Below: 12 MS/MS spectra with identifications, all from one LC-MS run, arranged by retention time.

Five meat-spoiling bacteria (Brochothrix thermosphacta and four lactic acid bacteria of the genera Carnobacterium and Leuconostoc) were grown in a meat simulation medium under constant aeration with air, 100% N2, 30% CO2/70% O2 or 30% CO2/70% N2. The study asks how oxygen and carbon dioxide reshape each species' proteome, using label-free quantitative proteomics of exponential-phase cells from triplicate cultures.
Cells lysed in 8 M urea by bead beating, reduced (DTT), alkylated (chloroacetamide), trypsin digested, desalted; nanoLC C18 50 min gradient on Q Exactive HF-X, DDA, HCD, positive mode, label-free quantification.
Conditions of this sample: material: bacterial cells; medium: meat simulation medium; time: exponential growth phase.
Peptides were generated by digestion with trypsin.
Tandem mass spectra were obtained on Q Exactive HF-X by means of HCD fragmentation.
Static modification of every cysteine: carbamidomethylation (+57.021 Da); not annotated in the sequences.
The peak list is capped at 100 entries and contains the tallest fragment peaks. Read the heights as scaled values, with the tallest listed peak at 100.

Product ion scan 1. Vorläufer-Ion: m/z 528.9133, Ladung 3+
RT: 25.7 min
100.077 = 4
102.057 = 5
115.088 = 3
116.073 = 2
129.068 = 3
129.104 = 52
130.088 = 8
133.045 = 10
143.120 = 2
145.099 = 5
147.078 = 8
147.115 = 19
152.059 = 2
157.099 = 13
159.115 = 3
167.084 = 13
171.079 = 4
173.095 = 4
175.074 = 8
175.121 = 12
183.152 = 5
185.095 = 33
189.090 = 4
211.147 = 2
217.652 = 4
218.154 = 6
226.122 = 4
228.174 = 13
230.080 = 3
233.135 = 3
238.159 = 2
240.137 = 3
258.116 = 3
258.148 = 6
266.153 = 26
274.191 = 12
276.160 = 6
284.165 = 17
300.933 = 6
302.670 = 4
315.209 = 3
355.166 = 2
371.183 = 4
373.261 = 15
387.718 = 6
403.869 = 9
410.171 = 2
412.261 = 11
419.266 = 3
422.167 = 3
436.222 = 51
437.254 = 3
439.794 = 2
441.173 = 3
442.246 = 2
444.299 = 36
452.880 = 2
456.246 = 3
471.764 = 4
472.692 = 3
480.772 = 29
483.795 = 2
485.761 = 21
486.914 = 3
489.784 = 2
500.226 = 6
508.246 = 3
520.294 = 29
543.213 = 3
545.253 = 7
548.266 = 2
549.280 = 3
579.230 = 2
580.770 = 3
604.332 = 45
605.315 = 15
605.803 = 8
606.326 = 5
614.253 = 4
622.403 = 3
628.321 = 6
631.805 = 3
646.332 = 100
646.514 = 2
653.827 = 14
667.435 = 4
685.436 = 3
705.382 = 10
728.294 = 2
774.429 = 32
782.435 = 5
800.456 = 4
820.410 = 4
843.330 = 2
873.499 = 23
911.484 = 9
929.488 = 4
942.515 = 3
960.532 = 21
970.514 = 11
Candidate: SSTSTDANDTCAVVR with an M+1 precursor
ID confidence: near certain, 99%
Share of listed intensity explained: 17%
Explained peaks: y5 604.332; y4 444.299; y3 373.261; y2 274.191; y1 175.121; immonium C(cam) 133.045; y6 705.382; a2 147.078; b2 175.074; y5^2 302.670; y7 820.410; b6 579.230

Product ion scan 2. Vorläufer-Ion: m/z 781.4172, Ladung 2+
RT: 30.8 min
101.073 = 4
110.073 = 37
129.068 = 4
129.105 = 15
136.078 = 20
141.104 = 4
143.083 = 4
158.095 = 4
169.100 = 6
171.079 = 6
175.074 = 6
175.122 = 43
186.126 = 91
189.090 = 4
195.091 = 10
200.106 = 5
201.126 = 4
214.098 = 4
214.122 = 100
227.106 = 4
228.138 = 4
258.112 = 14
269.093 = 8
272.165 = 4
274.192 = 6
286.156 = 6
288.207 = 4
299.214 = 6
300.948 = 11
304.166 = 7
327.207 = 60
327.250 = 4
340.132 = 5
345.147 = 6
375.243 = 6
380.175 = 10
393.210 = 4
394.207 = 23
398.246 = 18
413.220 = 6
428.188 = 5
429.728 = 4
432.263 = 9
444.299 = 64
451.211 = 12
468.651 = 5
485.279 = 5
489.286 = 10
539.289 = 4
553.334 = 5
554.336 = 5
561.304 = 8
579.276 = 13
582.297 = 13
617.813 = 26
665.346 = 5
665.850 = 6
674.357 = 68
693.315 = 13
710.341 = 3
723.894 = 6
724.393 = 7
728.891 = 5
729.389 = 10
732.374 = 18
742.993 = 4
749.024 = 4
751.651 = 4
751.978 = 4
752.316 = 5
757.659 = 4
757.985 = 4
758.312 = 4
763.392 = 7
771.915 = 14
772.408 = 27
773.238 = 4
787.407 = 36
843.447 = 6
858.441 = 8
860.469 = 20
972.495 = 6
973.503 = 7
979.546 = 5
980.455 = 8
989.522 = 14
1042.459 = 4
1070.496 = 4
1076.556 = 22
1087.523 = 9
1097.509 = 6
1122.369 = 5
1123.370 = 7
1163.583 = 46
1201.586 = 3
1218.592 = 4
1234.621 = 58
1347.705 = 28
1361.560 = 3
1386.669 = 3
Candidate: NVLASSEKNENSLR with an M+1 precursor
ID confidence: near certain, 99%
Share of listed intensity explained: 58%
Explained peaks: b2 214.122; a2 186.126; y12^2 674.357; b3 327.207; y11 1234.621; y10 1163.583; y1 175.122; y12 1347.705; precursor-NH3^2 772.408; y11^2 617.813; y9 1076.556; y7 860.469; b4 398.246; y6 732.374; y8 989.522; precursor-H2O^2 771.915; y10^2 582.297; y4 489.286; y13^2 13C 724.393; y8-NH3 13C 973.503; y12-NH3^2 665.850; a3 299.214; y13^2 723.894; y8-NH3 972.495; internal SS 175.074; y7-NH3 843.447; y3 375.243; b5 485.279; y12-H2O^2 665.346; internal SL 201.126; y1-NH3 158.095; internal LAS 272.165; y2 288.207

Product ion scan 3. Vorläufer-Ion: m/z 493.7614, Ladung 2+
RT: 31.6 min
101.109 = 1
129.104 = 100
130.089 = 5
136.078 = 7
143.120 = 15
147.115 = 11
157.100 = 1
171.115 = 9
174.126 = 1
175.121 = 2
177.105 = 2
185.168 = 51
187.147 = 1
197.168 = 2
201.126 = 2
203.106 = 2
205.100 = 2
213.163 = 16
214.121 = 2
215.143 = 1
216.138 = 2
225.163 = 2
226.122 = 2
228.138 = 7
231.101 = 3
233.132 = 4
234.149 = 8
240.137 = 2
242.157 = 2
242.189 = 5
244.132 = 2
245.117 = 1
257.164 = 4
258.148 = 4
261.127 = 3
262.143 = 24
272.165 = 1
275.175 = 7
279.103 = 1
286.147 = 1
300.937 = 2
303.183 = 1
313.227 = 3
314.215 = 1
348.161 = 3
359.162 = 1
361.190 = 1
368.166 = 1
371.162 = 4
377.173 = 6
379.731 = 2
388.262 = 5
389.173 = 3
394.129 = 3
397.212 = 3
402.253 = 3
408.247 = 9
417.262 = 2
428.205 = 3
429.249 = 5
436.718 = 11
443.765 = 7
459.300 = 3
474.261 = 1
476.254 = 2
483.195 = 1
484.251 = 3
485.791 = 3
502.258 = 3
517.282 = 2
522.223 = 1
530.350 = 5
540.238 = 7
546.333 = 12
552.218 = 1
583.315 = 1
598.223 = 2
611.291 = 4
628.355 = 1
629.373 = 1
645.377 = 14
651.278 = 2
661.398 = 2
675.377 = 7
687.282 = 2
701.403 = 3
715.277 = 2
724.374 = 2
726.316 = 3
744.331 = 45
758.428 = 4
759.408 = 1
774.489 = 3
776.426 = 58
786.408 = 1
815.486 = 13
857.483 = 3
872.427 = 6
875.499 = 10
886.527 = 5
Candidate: LKGFYDDK with an M+1 precursor
ID confidence: near certain, 99%
Share of listed intensity explained: 40%
Explained peaks: y1-H2O 129.104; y6 744.331; y2 262.143; y1 147.115; y7^2 436.718; y4 540.238; immonium Y 136.078; y7 872.427; y3 377.173; y1-NH3 130.089; b2 242.189; y7-NH3^2 428.205; internal YDD 394.129; y6-H2O 726.316; precursor-H2O^2 484.251; b6 724.374; b2-NH3 225.163; y2-H2O 244.132; y2-NH3 245.117; internal GFY 368.166; internal GFYD 483.195; immonium K 101.109; y3-H2O 359.162; y4-H2O 522.223

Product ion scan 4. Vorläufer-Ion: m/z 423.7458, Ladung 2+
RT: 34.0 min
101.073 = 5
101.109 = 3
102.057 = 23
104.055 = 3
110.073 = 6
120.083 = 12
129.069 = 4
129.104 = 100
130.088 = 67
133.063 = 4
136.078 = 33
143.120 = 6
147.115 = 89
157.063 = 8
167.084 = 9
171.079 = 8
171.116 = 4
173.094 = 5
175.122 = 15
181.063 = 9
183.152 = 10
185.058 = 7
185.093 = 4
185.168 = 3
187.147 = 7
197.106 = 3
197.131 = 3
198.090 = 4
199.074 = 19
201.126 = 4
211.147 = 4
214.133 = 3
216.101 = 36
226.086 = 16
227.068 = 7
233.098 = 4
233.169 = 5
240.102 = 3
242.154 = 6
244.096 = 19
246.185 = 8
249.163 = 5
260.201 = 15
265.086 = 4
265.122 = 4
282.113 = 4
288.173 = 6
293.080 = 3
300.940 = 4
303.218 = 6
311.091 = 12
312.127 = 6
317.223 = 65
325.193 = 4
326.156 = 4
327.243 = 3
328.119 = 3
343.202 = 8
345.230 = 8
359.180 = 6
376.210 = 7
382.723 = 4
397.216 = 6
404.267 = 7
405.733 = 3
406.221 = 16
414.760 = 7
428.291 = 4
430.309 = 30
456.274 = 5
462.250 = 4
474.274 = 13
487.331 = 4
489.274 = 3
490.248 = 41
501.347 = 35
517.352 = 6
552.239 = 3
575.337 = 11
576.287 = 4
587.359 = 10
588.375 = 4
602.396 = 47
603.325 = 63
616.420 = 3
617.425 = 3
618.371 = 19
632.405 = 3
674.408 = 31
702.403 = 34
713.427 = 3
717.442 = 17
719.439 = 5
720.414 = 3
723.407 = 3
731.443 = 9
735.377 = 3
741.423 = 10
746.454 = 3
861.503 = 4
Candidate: NETALGLK with an M+1 precursor
ID confidence: near certain, 99%
Share of listed intensity explained: 46%
Explained peaks: y1-H2O 129.104; y1 147.115; y1-NH3 130.088; y3 317.223; y6 602.396; a2 216.101; y5 501.347; y4 430.309; immonium E 102.057; b2 244.096; b2-H2O 226.086; y2 260.201; y7 731.443; internal TALG 343.202; b2-NH3 227.068; internal ALG 242.154; y7-H2O 713.427; immonium K 101.109; b3-NH3 328.119

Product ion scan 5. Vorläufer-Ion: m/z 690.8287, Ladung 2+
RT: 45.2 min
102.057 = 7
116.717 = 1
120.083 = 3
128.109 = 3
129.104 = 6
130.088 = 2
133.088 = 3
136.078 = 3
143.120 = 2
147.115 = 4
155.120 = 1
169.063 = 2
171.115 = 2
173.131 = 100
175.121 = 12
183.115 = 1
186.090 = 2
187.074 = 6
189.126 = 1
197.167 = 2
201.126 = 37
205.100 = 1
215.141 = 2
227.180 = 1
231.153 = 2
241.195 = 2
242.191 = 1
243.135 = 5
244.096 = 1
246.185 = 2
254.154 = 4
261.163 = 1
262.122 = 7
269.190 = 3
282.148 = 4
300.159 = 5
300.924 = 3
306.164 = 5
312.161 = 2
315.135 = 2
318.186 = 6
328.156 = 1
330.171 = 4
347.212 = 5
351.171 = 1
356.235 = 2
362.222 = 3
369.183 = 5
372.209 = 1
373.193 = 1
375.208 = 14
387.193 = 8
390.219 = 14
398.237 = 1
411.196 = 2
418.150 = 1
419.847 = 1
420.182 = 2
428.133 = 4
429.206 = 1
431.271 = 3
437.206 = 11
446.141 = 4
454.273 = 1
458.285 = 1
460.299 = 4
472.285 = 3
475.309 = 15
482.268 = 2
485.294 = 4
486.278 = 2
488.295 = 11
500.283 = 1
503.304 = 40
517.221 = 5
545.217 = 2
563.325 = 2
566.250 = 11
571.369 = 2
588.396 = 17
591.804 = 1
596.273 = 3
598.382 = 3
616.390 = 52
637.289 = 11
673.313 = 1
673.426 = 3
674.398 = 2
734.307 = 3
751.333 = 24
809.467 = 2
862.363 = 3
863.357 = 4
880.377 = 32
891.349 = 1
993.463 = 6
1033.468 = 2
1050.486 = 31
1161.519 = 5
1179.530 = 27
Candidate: SIEGLENAEMMR with an M+1 precursor
ID confidence: near certain, 99%
Share of listed intensity explained: 57%
Explained peaks: a2 173.131; b2 201.126; y7 880.377; y9 1050.486; y10 1179.530; y6 751.333; y1 175.121; y4 566.250; y5 637.289; y3 437.206; b4 387.193; immonium E 102.057; internal EG 187.074; y8 993.463; y2 306.164; y10-H2O 1161.519; internal IE 243.135; internal IEG 300.159; b4-H2O 369.183; y7-NH3 863.357; b3 330.171; internal IEG-H2O 282.148; a5 472.285; y7-H2O 862.363; y6-NH3 734.307; internal EG-H2O 169.063; internal GL-CO 143.120; b3-H2O 312.161; internal IE-CO 215.141; internal GL 171.115; b5-H2O 482.268; y3-NH3 420.182; internal NA 186.090; y9-NH3 1033.468; internal ENA 315.135; b2-H2O 183.115; internal EN 244.096; internal EGLE 429.206; b5 500.283

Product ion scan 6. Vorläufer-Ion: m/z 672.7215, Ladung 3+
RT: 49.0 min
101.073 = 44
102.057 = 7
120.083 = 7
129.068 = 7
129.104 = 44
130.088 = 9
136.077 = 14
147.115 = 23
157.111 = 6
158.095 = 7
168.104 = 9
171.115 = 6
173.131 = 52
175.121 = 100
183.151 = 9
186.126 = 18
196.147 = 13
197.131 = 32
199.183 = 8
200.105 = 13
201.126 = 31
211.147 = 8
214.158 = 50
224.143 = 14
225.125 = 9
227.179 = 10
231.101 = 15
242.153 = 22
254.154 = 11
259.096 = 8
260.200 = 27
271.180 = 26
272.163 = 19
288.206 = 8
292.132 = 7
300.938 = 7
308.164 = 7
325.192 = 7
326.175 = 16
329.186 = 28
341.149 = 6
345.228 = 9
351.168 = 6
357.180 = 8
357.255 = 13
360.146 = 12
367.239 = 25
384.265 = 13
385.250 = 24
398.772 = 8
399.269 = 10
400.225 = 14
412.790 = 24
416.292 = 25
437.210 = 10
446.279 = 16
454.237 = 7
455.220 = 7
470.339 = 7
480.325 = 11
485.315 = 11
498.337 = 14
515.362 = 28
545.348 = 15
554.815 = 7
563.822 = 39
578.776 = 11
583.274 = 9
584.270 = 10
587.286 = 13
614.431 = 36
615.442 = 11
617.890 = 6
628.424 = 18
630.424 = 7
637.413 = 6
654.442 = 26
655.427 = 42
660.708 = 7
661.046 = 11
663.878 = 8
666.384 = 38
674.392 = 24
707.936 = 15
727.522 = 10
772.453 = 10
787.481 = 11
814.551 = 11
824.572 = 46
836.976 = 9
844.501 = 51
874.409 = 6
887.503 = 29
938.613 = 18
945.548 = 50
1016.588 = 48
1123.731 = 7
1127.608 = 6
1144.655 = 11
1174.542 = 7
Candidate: QLTEEYQGKNPLVVGVLK with an M+1 precursor
ID confidence: near certain, 99%
Share of listed intensity explained: 39%
Explained peaks: a2 214.158; y8 824.572; y1-H2O 129.104; a1 101.073; precursor-H2O^3 666.384; y6 614.431; y16^2 887.503; y5 515.362; y2 260.200; y4 416.292; y8^2 412.790; y1 147.115; b2 242.153; y9 938.613; b3-NH3 326.175; y13^2 707.936; y5-NH3 498.337; b2-H2O 224.143; immonium Y 136.077; b10-H2O^2 587.286; internal TEE 360.146; y7 727.522; y14^2 772.453; b5-NH3 584.270; y4-NH3 399.269; b2-NH3 225.125; y15^2 836.976; b5-H2O 583.274; y1-NH3 130.088; b4-NH3 455.220; b4-H2O 454.237; y11 1123.731; b3-H2O 325.192; immonium E 102.057; b10-NH3 1174.542; y12-NH3^2 617.890; b7-H2O 874.409

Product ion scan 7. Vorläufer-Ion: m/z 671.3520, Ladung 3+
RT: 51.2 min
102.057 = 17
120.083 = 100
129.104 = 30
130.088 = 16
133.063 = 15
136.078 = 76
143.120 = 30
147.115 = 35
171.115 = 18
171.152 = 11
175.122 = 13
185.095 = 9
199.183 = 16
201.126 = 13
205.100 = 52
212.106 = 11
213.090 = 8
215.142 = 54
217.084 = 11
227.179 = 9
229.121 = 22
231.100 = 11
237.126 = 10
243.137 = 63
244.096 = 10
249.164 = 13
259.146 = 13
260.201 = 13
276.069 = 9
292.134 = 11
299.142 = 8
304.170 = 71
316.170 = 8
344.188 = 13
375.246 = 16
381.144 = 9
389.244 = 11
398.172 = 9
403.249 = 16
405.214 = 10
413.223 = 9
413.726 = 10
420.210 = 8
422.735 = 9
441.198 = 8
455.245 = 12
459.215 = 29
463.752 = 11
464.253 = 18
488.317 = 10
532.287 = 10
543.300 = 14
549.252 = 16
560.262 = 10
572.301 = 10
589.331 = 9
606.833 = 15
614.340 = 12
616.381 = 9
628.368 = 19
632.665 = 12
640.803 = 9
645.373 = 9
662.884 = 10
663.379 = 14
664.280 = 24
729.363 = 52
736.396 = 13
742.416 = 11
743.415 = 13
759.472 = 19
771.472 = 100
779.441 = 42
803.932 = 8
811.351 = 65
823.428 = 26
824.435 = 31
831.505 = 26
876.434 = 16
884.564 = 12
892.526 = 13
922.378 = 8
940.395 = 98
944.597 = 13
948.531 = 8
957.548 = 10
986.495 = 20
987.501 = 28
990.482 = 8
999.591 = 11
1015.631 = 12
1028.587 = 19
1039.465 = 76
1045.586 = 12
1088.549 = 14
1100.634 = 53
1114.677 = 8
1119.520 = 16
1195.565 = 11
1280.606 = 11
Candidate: RAVTDADFNEIYQVELK with an M+1 precursor
ID confidence: near certain, 99%
Share of listed intensity explained: 24%
Explained peaks: immonium F 120.083; immonium Y 136.078; b7 729.363; y6 779.441; y1 147.115; y1-H2O 129.104; immonium E 102.057; y1-NH3 130.088; b8 876.434; b10 1119.520; b5 543.300; y7 892.526; y2 260.201; b6 614.340; y3 389.244; y4 488.317; b10^2 560.262; y5 616.381; b9 990.482

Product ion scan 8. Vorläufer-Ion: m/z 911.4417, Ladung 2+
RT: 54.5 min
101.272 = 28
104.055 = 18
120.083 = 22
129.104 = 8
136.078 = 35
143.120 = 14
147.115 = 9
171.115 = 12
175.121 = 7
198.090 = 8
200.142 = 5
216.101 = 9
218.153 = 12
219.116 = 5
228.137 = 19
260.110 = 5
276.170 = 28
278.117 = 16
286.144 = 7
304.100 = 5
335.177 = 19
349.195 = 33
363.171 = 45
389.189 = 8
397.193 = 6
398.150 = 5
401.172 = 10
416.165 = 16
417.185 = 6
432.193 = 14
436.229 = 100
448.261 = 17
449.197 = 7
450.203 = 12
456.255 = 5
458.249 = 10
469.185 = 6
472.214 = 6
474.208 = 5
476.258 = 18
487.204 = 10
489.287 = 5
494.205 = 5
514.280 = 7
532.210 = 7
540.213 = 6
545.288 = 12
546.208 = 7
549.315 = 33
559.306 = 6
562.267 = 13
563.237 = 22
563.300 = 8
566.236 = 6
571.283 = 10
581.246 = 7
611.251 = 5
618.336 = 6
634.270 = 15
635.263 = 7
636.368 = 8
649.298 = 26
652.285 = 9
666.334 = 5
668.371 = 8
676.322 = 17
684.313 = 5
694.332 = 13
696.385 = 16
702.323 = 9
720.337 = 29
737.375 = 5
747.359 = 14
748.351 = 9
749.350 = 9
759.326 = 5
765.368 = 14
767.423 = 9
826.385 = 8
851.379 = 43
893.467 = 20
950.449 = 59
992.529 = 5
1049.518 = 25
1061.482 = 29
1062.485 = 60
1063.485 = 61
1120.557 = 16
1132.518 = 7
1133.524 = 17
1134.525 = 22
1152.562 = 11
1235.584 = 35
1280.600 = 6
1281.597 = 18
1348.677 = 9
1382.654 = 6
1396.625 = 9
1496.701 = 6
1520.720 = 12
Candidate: GIMN[Deamidated]GIDAVVMASGNDTR
ID confidence: near certain, 99%
Share of listed intensity explained: 28%
Explained peaks: y9 950.449; y8 851.379; y12 1235.584; y7 720.337; y2 276.170; y6 649.298; y10 1049.518; immonium M 104.055; y11 1120.557; a2 143.120; y5 562.267; y15 1520.720; b2 171.115; internal N[Deamidated]GID 401.172; internal ASG 216.101; y13 1348.677; b7 702.323; internal ASG-H2O 198.090; y16^2 826.385; a4 389.189; y1 175.121; internal N[Deamidated]GI 286.144; b4 417.185; b5 474.208; internal MN[Deamidated]G 304.100; b7-H2O 684.313

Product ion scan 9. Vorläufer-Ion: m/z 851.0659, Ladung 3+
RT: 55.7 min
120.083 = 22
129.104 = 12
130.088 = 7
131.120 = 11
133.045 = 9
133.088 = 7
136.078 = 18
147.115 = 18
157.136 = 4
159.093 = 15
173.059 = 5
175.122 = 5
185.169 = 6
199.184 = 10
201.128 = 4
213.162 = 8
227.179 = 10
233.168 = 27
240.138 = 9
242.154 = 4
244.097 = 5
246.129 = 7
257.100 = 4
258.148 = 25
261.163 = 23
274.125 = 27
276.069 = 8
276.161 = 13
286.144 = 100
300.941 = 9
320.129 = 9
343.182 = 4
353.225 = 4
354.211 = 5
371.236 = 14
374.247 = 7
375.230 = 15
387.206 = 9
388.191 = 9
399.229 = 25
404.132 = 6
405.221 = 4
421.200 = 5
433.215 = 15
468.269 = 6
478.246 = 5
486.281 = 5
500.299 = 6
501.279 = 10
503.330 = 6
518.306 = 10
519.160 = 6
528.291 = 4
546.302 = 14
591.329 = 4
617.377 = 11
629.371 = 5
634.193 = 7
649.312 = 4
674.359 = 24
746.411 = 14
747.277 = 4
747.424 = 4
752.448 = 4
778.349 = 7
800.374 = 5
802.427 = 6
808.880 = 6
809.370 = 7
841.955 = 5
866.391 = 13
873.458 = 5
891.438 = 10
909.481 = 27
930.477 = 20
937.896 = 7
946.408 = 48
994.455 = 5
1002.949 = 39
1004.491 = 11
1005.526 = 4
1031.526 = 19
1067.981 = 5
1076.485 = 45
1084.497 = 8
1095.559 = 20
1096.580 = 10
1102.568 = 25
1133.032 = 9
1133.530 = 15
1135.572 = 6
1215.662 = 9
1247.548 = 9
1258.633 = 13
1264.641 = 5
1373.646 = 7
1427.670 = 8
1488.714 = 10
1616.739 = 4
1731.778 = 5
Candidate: GDILFLCDQDDYWYENKVEK with an M+1 precursor
ID confidence: near certain, 99%
Share of listed intensity explained: 65%
Explained peaks: b3 286.144; y14^2 946.408; y16^2 1076.485; y15^2 1002.949; internal LF-CO 233.168; internal LC 274.125; y7 909.481; a3 258.148; b4 399.229; internal LF 261.163; immonium F 120.083; y8 1095.559; immonium Y 136.078; y1 147.115; y3 375.230; immonium W 159.093; y17^2 13C 1133.530; b5 546.302; a4 371.236; y6 746.411; y9 1258.633; y2 276.161; y13^2 866.391; y1-H2O 129.104; y5 617.377; internal IL-CO 199.184; a5 518.306; internal IL 227.179; y17^2 1133.032; immonium C(cam) 133.045; internal CD 276.069; internal ILF 374.247; y14-NH3^2 937.896; y10 1373.646; y1-NH3 130.088; internal LC-CO 246.129; y4 503.330; internal CDQ 404.132; y12^2 808.880; internal CDQD 519.160; b2 173.059; y12-NH3^2 800.374; internal FLC 421.200; y16-NH3^2 1067.981; internal DQ 244.097; y13 1731.778; y12 1616.739; b5-H2O 528.291

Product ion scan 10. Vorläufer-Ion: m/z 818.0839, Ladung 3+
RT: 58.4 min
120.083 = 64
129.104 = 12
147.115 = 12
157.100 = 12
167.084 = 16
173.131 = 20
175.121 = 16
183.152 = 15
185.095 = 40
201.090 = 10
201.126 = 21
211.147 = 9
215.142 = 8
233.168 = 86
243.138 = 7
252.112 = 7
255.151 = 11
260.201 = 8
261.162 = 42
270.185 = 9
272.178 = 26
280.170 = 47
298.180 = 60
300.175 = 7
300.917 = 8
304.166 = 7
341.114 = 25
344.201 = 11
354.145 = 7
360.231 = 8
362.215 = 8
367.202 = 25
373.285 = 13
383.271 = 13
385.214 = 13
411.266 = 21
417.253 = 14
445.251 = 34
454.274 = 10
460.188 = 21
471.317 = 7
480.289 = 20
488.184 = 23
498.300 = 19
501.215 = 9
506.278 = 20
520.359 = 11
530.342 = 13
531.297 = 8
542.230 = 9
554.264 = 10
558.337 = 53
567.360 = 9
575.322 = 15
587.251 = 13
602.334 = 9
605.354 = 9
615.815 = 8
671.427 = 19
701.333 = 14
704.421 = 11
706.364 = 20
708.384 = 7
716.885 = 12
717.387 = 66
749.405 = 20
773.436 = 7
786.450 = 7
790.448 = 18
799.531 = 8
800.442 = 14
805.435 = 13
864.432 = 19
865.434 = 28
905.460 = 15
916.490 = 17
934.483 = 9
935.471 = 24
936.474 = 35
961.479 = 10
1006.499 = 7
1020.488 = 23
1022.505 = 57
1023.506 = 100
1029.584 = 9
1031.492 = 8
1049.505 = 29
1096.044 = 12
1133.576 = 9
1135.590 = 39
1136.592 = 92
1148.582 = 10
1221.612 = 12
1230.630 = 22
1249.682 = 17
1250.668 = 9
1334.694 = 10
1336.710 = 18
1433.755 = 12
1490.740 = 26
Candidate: FITVTN[Deamidated]HFPYPLDDANVSFPR with an M+1 precursor
ID confidence: very likely, 90%
Share of listed intensity explained: 22%
Explained peaks: a2 233.168; immonium F 120.083; b2 261.162; y2 272.178; y13 1490.740; y9 1020.488; y11 1230.630; y4 506.278; y1 175.121; y8 905.460; y19^2 1096.044; b10 1221.612; y2-NH3 255.151; b3-H2O 344.201; b8 961.479; y10 1133.576; y5 605.354; b3 362.215; y11^2 615.815

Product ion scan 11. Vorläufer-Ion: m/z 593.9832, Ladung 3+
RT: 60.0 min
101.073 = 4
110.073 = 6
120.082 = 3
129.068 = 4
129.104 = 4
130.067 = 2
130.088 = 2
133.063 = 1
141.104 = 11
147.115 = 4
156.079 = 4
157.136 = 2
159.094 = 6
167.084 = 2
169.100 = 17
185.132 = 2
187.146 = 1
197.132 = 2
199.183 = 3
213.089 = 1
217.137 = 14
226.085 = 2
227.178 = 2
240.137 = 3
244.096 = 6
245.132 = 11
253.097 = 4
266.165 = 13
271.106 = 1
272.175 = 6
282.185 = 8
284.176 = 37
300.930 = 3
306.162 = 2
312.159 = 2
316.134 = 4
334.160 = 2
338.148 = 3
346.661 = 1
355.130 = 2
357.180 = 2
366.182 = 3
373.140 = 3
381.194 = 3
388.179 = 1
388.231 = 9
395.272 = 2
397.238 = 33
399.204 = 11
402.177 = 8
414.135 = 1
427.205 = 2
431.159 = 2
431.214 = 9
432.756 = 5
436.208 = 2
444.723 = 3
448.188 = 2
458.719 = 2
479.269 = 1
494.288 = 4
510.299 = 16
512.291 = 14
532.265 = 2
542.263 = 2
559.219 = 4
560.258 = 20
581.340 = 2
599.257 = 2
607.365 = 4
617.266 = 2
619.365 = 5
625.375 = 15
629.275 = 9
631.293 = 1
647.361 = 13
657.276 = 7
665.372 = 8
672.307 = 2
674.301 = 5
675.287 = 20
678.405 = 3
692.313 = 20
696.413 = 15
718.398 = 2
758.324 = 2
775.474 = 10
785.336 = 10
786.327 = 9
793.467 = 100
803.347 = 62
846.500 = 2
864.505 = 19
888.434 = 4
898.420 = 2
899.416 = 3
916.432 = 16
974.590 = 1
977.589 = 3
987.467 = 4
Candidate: PFWEDQIAPAILDHK
ID confidence: near certain, 99%
Share of listed intensity explained: 82%
Explained peaks: y7 793.467; b6 803.347; y2 284.176; y7^2 397.238; b4 560.258; b5 675.287; y8 864.505; internal AP 169.100; b7 916.432; internal PAILD 510.299; y5 625.375; y6 696.413; y4 512.291; a2 217.137; internal PAILDH 647.361; y2-H2O 266.165; y3 399.204; internal AP-CO 141.104; b2 245.132; b6-H2O 785.336; y7-H2O^2 388.231; b3 431.214; b6-NH3 786.327; internal IAP 282.185; b5-H2O 657.276; internal DQ 244.096; immonium H 110.073; immonium W 159.094; y8^2 432.756; y1 147.115; immonium Q 101.073; y1-H2O 129.104; internal DH 253.097; internal WEDQ 559.219; a7 888.434; b8 987.467; internal WE 316.134; y5-H2O 607.365; y3-H2O 381.194; y6-H2O 678.405; internal LDH 366.182; internal IL-CO 199.183; immonium F 120.082; y9 977.589; internal EDQ 373.140; internal APA 240.137; y8-H2O 846.500; internal WED 431.159; internal IA-CO 157.136; y1-NH3 130.088; internal FW 334.160; internal EDQ-H2O 355.130; internal PAIL 395.272; a4 532.265; internal IA 185.132; b7-H2O 898.420; internal DQI 357.180; internal FW-CO 306.162; internal IL 227.178; internal ILDH 479.269

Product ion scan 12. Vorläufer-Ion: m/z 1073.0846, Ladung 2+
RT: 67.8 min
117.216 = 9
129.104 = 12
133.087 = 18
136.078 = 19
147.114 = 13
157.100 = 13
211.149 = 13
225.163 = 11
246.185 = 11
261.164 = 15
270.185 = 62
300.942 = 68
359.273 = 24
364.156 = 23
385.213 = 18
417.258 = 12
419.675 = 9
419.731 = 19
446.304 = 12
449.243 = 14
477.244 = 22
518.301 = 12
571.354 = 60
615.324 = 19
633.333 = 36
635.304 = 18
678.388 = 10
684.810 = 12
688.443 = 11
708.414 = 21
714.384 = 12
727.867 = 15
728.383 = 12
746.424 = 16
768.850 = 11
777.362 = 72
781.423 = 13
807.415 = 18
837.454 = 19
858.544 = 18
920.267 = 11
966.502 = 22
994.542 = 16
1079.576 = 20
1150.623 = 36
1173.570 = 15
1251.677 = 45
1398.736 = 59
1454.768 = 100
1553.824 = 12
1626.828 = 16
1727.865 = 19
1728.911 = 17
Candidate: GVIFTDIFTALEEHPDLVK with an M+1 precursor
ID confidence: near certain, 99%
Share of listed intensity explained: 50%
Explained peaks: b3 270.185; y5 571.354; y12 1398.736; y11 1251.677; b6 633.333; y10 1150.623; y3 359.273; internal FTD 364.156; y8 966.502; internal IFTD 477.244; y6 708.414; y9 1079.576; y7 837.454; b6-H2O 615.324; b9 994.542; b7 746.424; y14 1626.828; internal IF 261.164; y1 147.114; b2 157.100; b4 417.258; a2 129.104; b5 518.301; y2 246.185